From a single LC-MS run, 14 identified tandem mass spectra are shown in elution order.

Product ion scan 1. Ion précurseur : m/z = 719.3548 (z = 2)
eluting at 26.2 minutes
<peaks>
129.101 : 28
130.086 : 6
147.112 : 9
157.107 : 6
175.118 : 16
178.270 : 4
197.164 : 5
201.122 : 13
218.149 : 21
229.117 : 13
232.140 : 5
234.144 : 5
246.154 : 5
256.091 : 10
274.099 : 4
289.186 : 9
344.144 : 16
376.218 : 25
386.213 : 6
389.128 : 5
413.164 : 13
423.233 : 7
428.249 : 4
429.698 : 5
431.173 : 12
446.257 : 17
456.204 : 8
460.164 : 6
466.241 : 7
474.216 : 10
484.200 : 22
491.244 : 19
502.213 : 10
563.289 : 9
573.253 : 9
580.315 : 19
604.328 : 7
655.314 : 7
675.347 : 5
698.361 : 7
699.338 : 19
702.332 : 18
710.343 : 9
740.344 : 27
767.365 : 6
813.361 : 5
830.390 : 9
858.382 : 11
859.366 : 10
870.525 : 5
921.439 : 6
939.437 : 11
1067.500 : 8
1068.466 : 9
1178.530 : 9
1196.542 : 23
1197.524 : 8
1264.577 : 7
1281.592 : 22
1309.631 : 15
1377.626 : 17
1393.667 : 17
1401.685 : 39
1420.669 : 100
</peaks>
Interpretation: RPTAGTNC[Carbamidomethyl]PPPGGR, high
Chemical formula: C58H96N22O19S
Share of listed intensity explained: 20%
Bond coverage: 6 of 13
Residues whose order the peaks leave open: P2-N7, P11-G12
Assigned peaks:
y1-H2O+ 157.107
y1+ 175.118
y2+ 232.140
y4+ 386.213
b8++ 429.698
b5-NH3+ 466.241
y6-NH3+ 563.289
y6+ 580.315
b7+ 698.361
precursor-H2O++ 710.343
y7+ 740.344
a8+ 830.390
b8+ 858.382
y13-NH3+ 1264.577
y13+ 1281.592

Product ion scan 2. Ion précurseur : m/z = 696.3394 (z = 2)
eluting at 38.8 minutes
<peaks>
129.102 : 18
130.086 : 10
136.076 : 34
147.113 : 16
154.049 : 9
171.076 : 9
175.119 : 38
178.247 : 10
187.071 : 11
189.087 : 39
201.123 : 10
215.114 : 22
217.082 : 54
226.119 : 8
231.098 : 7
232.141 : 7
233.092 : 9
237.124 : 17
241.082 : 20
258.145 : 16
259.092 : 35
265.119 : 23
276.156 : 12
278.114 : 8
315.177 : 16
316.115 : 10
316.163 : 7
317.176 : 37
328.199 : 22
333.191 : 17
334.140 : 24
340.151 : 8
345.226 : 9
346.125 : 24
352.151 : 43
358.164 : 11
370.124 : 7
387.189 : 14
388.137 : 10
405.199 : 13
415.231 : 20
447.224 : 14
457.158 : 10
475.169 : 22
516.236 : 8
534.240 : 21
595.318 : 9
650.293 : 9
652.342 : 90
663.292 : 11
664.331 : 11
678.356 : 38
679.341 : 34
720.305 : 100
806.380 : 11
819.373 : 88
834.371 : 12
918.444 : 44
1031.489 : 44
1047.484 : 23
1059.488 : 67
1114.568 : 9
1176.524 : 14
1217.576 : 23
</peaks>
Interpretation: YNSERPSPQWK, high
Chemical formula: C62H90N18O19
Share of listed intensity explained: 18%
Bond coverage: 5 of 10
Residues whose order the peaks leave open: Y1-N2, S3-R5, P6-S7, P8-Q9
Assigned peaks:
y1-H2O+ 129.102
y1-NH3+ 130.086
Imm-Y 136.076
y1+ 147.113
b2+ 278.114
y2-NH3+ 316.163
y2+ 333.191
b5+ 650.293
a7+ 806.380
b7+ 834.371
a9+ 1031.489
b9+ 1059.488
y9+ 1114.568
Another precursor seems to contribute: SEEEVVGEEEEK, charge 2, m/z 696.80; its peaks: b2+ 217.082, y2+ 276.156, b3+ 346.125, y3+ 405.199, b4+ 475.169, y4+ 534.240, y6+ 720.305, y7+ 819.373, y8+ 918.444, y9+ 1047.484, y10+ 1176.524

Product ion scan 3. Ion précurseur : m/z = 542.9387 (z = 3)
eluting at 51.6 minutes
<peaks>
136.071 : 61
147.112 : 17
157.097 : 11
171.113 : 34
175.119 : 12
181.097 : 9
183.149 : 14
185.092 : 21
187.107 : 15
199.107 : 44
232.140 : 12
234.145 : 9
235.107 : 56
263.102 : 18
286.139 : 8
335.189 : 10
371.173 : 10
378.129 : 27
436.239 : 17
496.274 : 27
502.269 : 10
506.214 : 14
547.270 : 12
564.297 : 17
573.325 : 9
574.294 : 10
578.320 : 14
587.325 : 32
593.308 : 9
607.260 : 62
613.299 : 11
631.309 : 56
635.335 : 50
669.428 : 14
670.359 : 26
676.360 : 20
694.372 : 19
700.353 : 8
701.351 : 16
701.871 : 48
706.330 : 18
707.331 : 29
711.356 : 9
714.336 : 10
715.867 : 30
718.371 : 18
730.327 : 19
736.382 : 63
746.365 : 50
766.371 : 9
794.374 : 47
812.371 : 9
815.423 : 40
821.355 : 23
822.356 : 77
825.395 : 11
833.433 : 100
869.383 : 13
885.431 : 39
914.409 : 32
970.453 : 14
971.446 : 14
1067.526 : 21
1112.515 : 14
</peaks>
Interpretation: KMELEYPTAQTTSK, very high
Chemical formula: C70H115N17O25S
Share of listed intensity explained: 30%
Bond coverage: 10 of 13
Residues whose order the peaks leave open: K1-L4
Assigned peaks:
y1+ 147.112
y2+ 234.145
y3+ 335.189
b3-H2O+ 371.173
y4+ 436.239
b4+ 502.269
y5-NH3+ 547.270
y5+ 564.297
b5-H2O+ 613.299
b5+ 631.309
y6+ 635.335
y7-H2O+ 718.371
y7+ 736.382
b6+ 794.374
y8-H2O+ 815.423
y8+ 833.433
Another precursor seems to contribute: DFDVTNC[Carbamidomethyl]GR, charge 2, m/z 542.23; its peaks: y1+ 175.119, y2+ 232.140, b2+ 263.102, b3+ 378.129, y4+ 506.214, y5+ 607.260, y6+ 706.330, y7+ 821.355

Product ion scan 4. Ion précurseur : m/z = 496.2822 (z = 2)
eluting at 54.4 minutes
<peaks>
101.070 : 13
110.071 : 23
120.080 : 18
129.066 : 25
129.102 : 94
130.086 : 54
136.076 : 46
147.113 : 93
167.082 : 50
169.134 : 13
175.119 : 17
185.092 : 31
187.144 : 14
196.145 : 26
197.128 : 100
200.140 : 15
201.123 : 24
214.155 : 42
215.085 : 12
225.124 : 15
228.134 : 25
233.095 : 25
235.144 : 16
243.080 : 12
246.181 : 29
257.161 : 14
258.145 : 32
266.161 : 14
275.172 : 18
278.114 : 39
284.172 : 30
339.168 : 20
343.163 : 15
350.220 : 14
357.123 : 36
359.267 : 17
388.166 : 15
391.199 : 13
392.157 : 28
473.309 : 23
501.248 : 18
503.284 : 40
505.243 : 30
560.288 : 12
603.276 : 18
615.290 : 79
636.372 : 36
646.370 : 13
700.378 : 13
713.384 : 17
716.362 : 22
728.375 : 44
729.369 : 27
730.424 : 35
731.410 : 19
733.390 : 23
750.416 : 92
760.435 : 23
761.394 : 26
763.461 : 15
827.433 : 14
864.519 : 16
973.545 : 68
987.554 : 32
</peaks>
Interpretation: QINYNLVK, very high
Chemical formula: C45H74N12O13
Share of listed intensity explained: 43%
Bond coverage: 6 of 7
Residues whose order the peaks leave open: Q1-I2
Assigned peaks:
a1+ 101.070
y1-H2O+ 129.102
y1-NH3+ 130.086
Imm-Y 136.076
y1+ 147.113
a2+ 214.155
b2-NH3+ 225.124
y2+ 246.181
b3-NH3+ 339.168
y3+ 359.267
int(INY) 391.199
int(NYN) 392.157
y4+ 473.309
b4-H2O+ 501.248
int(INYN) 505.243
b5-H2O+ 615.290
y5+ 636.372
b6-H2O+ 728.375
y6-NH3+ 733.390
y6+ 750.416

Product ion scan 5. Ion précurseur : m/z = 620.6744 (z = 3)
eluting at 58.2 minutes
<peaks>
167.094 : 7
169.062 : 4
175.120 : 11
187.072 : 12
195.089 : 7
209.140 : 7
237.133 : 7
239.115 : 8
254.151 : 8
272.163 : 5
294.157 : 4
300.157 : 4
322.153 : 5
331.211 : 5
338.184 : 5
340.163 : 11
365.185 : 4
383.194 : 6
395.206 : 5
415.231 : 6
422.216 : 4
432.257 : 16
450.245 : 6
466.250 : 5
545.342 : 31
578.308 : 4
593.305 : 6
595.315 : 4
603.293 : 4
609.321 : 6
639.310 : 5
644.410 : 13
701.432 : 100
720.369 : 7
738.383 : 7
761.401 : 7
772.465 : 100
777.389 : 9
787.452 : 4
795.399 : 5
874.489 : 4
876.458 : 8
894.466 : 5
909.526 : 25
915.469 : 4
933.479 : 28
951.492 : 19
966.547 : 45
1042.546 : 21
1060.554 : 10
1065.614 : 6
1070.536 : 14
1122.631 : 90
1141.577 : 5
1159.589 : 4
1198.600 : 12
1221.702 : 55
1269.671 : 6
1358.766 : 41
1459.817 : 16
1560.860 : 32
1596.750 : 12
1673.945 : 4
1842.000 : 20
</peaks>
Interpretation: EGITTHVGVGHAGVITGVR, very high
Chemical formula: C80H134N26O25
Share of listed intensity explained: 86%
Bond coverage: 16 of 18
Residues whose order the peaks leave open: E1-G2, G17-V18
Assigned peaks:
int(GH-CO) 167.094
b2-H2O+ 169.062
y1+ 175.120
b2+ 187.072
int(GH) 195.089
int(HV-CO) 209.140
int(HV) 237.133
int(TH) 239.115
a3+ 272.163
int(HVG) 294.157
b3+ 300.157
int(TTH-H2O) 322.153
y3+ 331.211
int(THV) 338.184
int(TTH) 340.163
b4-H2O+ 383.194
int(THVG) 395.206
y4-NH3+ 415.231
y4+ 432.257
y5+ 545.342
b6+ 639.310
y6+ 644.410
y7+ 701.432
b7-H2O+ 720.369
b7+ 738.383
y8+ 772.465
b8-H2O+ 777.389
b8+ 795.399
b9-H2O+ 876.458
b9+ 894.466
y9+ 909.526
b10-H2O+ 933.479
b10+ 951.492
y10+ 966.547
y11+ 1065.614
b11-H2O+ 1070.536
y12+ 1122.631
b12-H2O+ 1141.577
b12+ 1159.589
b13-H2O+ 1198.600
y13+ 1221.702
y14+ 1358.766
y15+ 1459.817
y16+ 1560.860
y17+ 1673.945

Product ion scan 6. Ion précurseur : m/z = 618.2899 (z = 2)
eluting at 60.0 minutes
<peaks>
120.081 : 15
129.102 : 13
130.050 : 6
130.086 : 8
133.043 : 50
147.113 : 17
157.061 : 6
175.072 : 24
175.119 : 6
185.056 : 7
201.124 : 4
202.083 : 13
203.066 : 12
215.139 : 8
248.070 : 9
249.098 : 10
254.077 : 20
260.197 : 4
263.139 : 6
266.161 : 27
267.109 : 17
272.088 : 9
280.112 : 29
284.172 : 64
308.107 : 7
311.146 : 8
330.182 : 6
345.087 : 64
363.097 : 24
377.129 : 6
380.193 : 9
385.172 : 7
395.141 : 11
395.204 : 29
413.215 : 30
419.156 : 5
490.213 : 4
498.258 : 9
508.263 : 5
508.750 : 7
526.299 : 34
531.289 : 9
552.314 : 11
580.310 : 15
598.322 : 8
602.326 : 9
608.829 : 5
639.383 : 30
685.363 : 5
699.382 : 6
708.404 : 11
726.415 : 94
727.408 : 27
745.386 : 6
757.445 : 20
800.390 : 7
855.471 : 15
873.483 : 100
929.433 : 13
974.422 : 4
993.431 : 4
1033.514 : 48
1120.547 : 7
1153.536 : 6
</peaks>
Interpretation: DSC[Carbamidomethyl]FSLIEHK, very high
Chemical formula: C53H82N14O18S
Share of listed intensity explained: 75%
Bond coverage: 9 of 9
Residues whose order the peaks leave open: none
Assigned peaks:
Imm-F 120.081
y1-H2O+ 129.102
y1-NH3+ 130.086
Imm-C(cam) 133.043
y1+ 147.113
a2+ 175.072
b2-H2O+ 185.056
int(SL) 201.124
b2+ 203.066
int(SC[Carbamidomethyl]) 248.070
int(EH-H2O) 249.098
y2-H2O+ 266.161
int(EH) 267.109
int(C[Carbamidomethyl]F-CO) 280.112
y2+ 284.172
int(C[Carbamidomethyl]F) 308.107
b3-H2O+ 345.087
b3+ 363.097
int(SC[Carbamidomethyl]F-H2O) 377.129
int(IEH) 380.193
int(SC[Carbamidomethyl]F) 395.141
y3-H2O+ 395.204
y3+ 413.215
y8-NH3++ 508.750
y4+ 526.299
y5+ 639.383
y6-H2O+ 708.404
y6+ 726.415
y7-H2O+ 855.471
y7+ 873.483
y8+ 1033.514
y9+ 1120.547

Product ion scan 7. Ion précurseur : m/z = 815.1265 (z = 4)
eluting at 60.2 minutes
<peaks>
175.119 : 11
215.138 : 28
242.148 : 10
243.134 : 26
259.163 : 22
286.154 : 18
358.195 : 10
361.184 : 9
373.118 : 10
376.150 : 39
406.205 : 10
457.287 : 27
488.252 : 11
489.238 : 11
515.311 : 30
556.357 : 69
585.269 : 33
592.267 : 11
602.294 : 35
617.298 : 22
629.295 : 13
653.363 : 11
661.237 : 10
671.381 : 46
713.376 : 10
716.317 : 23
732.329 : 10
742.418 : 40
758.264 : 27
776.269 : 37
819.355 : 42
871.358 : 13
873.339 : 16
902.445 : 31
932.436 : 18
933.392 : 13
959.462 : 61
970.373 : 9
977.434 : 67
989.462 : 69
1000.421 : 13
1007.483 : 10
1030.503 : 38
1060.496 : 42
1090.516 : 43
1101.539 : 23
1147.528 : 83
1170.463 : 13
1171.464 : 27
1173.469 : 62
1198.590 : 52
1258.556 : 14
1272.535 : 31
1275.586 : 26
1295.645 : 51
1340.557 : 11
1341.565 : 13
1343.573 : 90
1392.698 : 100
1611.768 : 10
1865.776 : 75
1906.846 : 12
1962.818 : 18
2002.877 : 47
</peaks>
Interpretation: KMEVNPYDLPC[Carbamidomethyl]DC[Carbamidomethyl]KDPPPAAGC[Carbamidomethyl]ADVGRPK, very high
Chemical formula: C137H217N39O45S4
Share of listed intensity explained: 50%
Bond coverage: 15 of 28
Residues whose order the peaks leave open: K1-V4, P6-D8, P10-D15, G26-K29
Assigned peaks:
a3+ 361.184
int(PC[Carbamidomethyl]D) 373.118
int(PYD) 376.150
y4+ 457.287
b4+ 488.252
y5+ 556.357
b5-NH3+ 585.269
b5+ 602.294
y6-H2O+ 653.363
int(PC[Carbamidomethyl]DC[Carbamidomethyl]K) 661.237
y6+ 671.381
y7+ 742.418
int(PC[Carbamidomethyl]DC[Carbamidomethyl]KD) 776.269
y8+ 902.445
b15++ 933.392
y9+ 959.462
b8+ 977.434
y10+ 1030.503
b9+ 1090.516
y11+ 1101.539
y12+ 1198.590
y13+ 1295.645
y14+ 1392.698
b15+ 1865.776
b16+ 1962.818

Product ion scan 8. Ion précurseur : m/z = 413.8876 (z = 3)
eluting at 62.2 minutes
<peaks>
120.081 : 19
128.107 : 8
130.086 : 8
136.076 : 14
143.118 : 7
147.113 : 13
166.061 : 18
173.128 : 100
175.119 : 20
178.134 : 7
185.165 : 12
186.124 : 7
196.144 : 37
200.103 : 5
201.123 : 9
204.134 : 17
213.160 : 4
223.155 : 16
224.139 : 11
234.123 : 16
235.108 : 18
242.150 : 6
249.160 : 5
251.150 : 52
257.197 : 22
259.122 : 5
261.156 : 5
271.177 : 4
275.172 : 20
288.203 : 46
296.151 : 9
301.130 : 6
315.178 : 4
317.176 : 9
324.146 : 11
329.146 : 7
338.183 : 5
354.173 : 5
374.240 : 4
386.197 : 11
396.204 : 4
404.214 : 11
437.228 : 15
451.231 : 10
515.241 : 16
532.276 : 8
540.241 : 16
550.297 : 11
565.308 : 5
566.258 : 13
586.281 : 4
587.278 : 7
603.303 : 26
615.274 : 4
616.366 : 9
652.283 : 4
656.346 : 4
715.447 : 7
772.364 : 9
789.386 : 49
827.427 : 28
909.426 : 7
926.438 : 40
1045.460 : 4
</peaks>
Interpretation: SILHWAQEAGK, very high
Chemical formula: C56H86N16O16
Share of listed intensity explained: 33%
Bond coverage: 7 of 10
Residues whose order the peaks leave open: S1-I2, L3-H4, W5-A6
Assigned peaks:
y1-NH3+ 130.086
y1+ 147.113
a2+ 173.128
y2-H2O+ 186.124
b2+ 201.123
y2+ 204.134
y3+ 275.172
int(AQE) 329.146
y4+ 404.214
int(LHW) 437.228
y5-NH3+ 515.241
y5+ 532.276
y6-NH3+ 586.281
y7-NH3+ 772.364
y7+ 789.386
y8-NH3+ 909.426

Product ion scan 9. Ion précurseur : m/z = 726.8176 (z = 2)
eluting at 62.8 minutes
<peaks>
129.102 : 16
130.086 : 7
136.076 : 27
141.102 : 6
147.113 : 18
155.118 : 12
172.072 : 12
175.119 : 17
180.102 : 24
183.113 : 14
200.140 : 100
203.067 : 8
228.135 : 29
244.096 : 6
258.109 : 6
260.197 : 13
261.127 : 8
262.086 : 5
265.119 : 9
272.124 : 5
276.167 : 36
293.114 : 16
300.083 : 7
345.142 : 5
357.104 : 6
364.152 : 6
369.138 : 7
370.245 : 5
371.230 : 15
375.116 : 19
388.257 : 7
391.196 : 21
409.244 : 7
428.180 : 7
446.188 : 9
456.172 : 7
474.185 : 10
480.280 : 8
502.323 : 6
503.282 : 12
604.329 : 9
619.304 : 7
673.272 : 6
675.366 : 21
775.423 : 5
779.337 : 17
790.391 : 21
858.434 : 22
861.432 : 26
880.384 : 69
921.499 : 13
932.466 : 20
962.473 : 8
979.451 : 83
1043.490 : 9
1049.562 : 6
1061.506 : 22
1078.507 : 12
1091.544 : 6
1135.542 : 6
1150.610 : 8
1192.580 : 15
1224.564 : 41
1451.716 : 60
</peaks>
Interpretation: DSDGVVTC[Carbamidomethyl]LDDTR, very high
Chemical formula: C56H93N17O26S
Share of listed intensity explained: 31%
Bond coverage: 10 of 12
Residues whose order the peaks leave open: D1-S2, L9-D10
Assigned peaks:
y1+ 175.119
b2+ 203.067
int(DGV) 272.124
y2+ 276.167
b3-H2O+ 300.083
b4-H2O+ 357.104
b4+ 375.116
y3+ 391.196
a5+ 446.188
b5-H2O+ 456.172
b5+ 474.185
y5+ 619.304
y6+ 779.337
y7+ 880.384
y8+ 979.451
y10+ 1135.542
Another precursor seems to contribute: NIYEAADATDQLK, charge 2, m/z 726.35; its peaks: y1+ 147.113, b2+ 228.135, y2+ 260.197, y3+ 388.257, y4+ 503.282, y5+ 604.329, y6+ 675.366, y7+ 790.391, y8+ 861.432, y9+ 932.466, y10+ 1061.506

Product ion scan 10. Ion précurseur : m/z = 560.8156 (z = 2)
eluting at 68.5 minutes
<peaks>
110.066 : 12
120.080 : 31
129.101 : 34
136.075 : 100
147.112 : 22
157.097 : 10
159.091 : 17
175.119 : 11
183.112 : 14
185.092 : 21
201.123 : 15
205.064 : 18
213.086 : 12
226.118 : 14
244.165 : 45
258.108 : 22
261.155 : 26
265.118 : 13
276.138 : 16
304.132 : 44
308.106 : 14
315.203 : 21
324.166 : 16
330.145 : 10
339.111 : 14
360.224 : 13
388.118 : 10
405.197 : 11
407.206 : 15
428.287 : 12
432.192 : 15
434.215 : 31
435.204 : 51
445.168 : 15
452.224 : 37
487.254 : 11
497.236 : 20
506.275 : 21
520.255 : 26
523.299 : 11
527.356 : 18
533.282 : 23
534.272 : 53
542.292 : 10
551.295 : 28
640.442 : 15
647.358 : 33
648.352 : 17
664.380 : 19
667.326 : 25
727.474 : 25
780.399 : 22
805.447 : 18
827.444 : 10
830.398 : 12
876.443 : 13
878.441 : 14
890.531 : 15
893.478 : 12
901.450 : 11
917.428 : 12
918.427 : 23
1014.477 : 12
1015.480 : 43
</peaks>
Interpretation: ETYSLVIAPK, very high
Chemical formula: C52H85N11O16
Share of listed intensity explained: 24%
Bond coverage: 8 of 9
Residues whose order the peaks leave open: E1-T2
Assigned peaks:
y1-H2O+ 129.101
Imm-Y 136.075
y1+ 147.112
b2-H2O+ 213.086
y2+ 244.165
y3+ 315.203
y4+ 428.287
y5+ 527.356
y6+ 640.442
y7+ 727.474
y8+ 890.531
Another precursor seems to contribute: QVSHVLPSYFC[Carbamidomethyl]VNK, charge 3, m/z 559.95; its peaks: y2+ 261.155, y3+ 360.224, b4+ 452.224, y4+ 520.255, b5+ 551.295, b6+ 664.380, y5+ 667.326, y8+ 1014.477

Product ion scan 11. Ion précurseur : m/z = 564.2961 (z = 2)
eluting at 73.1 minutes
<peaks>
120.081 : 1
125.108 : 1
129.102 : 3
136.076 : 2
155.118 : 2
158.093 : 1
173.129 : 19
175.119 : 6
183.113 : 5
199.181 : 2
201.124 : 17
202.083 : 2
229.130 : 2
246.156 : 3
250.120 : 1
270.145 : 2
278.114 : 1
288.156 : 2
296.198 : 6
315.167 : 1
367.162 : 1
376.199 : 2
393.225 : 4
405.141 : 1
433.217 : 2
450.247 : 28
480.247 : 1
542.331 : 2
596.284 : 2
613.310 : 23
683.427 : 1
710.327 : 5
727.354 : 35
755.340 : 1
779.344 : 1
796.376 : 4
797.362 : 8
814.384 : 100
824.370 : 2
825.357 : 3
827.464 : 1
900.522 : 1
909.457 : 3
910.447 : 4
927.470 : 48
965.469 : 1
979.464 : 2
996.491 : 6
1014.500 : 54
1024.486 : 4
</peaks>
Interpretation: LSLSNYGFAR, very high
Chemical formula: C51H78N14O15
Share of listed intensity explained: 93%
Bond coverage: 9 of 9
Residues whose order the peaks leave open: none
Assigned peaks:
Imm-F 120.081
Imm-Y 136.076
y1-NH3+ 158.093
a2+ 173.129
y1+ 175.119
b2-H2O+ 183.113
b2+ 201.124
int(SN) 202.083
y2-NH3+ 229.130
y2+ 246.156
int(NY-CO) 250.120
int(SLS-H2O) 270.145
int(NY) 278.114
int(SLS) 288.156
b3-H2O+ 296.198
int(LSN) 315.167
y3-NH3+ 376.199
y3+ 393.225
y4-NH3+ 433.217
y4+ 450.247
y5-NH3+ 596.284
y5+ 613.310
y6-NH3+ 710.327
y6+ 727.354
y7-H2O+ 796.376
y7-NH3+ 797.362
y7+ 814.384
y8-H2O+ 909.457
y8-NH3+ 910.447
y8+ 927.470
y9-H2O+ 996.491
y9+ 1014.500

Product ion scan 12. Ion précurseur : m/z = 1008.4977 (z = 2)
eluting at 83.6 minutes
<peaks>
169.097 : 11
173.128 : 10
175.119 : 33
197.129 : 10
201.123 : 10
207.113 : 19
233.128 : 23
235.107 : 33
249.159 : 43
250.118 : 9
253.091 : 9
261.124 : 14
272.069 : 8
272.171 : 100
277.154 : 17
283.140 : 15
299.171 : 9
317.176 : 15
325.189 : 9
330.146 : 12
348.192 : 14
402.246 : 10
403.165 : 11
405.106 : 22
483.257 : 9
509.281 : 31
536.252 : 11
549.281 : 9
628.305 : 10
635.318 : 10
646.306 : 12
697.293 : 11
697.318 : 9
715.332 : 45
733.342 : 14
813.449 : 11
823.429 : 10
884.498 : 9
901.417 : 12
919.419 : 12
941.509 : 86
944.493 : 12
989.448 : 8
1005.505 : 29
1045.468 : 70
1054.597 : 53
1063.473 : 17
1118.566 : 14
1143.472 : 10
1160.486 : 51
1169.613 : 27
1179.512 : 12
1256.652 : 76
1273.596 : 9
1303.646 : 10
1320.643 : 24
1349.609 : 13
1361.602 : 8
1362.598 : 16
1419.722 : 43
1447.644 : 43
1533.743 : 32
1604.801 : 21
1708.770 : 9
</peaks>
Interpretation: AYLANYSDLGATNIM[Oxidation]GGLR, high
Chemical formula: C87H138N24O29S
Share of listed intensity explained: 33%
Bond coverage: 7 of 18
Residues whose order the peaks leave open: A1-Y2, A4-Y6, S7-L9, G10-I14, G16-L18
Assigned peaks:
y1+ 175.119
a2+ 207.113
b2+ 235.107
b3+ 348.192
y4+ 402.246
y5+ 549.281
y9-CH4SO+ 884.498
y10-CH4SO+ 941.509
y10+ 1005.505
y11-CH4SO+ 1054.597
y13-CH4SO+ 1256.652
y13+ 1320.643
y14-CH4SO+ 1419.722
y16-CH4SO+ 1604.801

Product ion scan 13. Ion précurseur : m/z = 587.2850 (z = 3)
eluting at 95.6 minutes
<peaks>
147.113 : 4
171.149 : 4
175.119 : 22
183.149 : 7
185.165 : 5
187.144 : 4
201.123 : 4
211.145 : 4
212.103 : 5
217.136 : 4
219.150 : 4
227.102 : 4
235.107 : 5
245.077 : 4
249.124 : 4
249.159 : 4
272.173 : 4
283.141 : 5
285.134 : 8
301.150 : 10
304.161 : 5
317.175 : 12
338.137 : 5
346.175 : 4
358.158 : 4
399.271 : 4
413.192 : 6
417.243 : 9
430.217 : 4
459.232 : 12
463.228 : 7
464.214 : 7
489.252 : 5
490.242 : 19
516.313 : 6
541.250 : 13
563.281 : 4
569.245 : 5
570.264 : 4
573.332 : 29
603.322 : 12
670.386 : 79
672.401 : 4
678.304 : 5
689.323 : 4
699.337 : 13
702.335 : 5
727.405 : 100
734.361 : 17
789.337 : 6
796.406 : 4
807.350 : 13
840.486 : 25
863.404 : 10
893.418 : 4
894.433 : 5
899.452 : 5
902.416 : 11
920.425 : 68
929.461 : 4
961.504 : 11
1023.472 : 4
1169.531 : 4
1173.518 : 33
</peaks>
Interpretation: FHQQWIGEMLWER, very high
Chemical formula: C82H114N22O20S
Share of listed intensity explained: 27%
Bond coverage: 10 of 12
Residues whose order the peaks leave open: F1-H2, W5-I6
Assigned peaks:
y1+ 175.119
b2+ 285.134
y2+ 304.161
b3+ 413.192
y3+ 490.242
b4+ 541.250
y4+ 603.322
y5+ 734.361
y6+ 863.404
y7-H2O+ 902.416
y7+ 920.425

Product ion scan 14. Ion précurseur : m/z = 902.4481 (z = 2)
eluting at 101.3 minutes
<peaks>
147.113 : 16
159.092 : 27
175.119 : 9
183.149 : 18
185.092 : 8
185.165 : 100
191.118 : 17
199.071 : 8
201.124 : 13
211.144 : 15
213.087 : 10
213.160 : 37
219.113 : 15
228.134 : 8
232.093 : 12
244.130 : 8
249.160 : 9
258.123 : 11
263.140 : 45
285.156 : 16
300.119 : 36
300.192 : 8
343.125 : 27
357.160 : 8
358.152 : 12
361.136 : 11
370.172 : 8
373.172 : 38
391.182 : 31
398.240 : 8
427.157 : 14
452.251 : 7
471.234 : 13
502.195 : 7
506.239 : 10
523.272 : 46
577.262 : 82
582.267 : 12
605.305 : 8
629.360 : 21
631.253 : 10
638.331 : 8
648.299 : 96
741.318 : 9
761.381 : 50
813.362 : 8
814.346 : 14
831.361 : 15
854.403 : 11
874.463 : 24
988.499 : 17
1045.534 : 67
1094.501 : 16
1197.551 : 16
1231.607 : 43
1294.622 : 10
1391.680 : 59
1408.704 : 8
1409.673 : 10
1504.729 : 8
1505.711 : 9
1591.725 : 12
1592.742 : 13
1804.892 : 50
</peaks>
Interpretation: VISGSEWGNLLAWEDK, very high
Chemical formula: C82H122N20O26
Share of listed intensity explained: 59%
Bond coverage: 11 of 15
Residues whose order the peaks leave open: V1-I2, G4-E6, E14-D15
Assigned peaks:
y1+ 147.113
Imm-W 159.092
a2+ 185.165
int(IS) 201.124
b2+ 213.160
int(NL) 228.134
int(SGS) 232.093
y2-H2O+ 244.130
int(AW) 258.123
int(GNL) 285.156
b3+ 300.192
int(WGN) 358.152
int(SGSE) 361.136
y3-H2O+ 373.172
y3+ 391.182
int(GNLL) 398.240
int(WGNL) 471.234
int(AWED) 502.195
y9++ 523.272
y4+ 577.262
y5+ 648.299
y6+ 761.381
y7+ 874.463
y8+ 988.499
y9+ 1045.534
y10+ 1231.607
y14+ 1591.725
y14+ M+1 1592.742

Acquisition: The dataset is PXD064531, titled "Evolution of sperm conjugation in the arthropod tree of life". Sample details: organism: Cuerna striata; material: spermatostyles (pooled from several males); extract: SDS-PAGE gel slice, in-gel tryptic digest; fraction: gel slice 2. Peptides were produced with trypsin as the protease. Instrument for these spectra: Orbitrap Fusion Lumos.